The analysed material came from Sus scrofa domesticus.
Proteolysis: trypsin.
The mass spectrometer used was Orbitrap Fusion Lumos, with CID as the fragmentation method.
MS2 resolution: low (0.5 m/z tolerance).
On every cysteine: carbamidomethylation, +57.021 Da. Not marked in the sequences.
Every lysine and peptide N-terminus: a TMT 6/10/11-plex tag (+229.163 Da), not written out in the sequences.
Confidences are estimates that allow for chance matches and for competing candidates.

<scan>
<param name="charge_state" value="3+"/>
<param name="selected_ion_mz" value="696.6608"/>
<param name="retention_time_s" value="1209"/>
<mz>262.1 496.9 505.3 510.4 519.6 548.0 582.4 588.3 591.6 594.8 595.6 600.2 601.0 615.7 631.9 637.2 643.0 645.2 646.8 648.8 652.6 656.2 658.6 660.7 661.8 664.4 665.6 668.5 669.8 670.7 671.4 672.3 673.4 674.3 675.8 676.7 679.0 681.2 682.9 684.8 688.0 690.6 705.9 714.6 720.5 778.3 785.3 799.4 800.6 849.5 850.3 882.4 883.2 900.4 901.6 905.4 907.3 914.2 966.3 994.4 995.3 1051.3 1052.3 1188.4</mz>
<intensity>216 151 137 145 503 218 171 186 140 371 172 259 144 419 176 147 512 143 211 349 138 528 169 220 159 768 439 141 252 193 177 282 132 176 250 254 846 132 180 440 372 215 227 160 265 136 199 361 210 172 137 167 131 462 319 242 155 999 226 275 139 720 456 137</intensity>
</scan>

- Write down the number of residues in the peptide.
  It contains 16 residues.

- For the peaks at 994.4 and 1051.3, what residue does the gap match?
  For a gap of 56.9, the match is glycine (G), with residue mass 57.0.

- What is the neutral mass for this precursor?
  Take the m/z, subtract 1.00728, multiply what remains by 3, and you get 2086.961 Da.

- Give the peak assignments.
  262.1 (y_2); 519.6 (b_7++); 548.0 (b_8++); 591.6 (b_9++); 594.8 (y_10++); 600.2 (b_3); 645.2 (y_11++); 646.8 (b_10-H2O++); 656.2 (b_10++); 671.4 (b_4); 690.6 (precursor-H2O+++); 720.5 (b_11++); 778.3 (y_6); 799.4 (b_5); 800.6 (b_5 M+1); 849.5 (b_13++); 882.4 (b_6-H2O); 900.4 (b_6); 907.3 (y_7); 914.2 (b_14++); 994.4 (y_8); 995.3 (y_8 M+1); 1051.3 (y_9); 1052.3 (y_9 M+1); 1188.4 (y_10)

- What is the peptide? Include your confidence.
  ELQAQTHGSEEEEESR - firm, 99%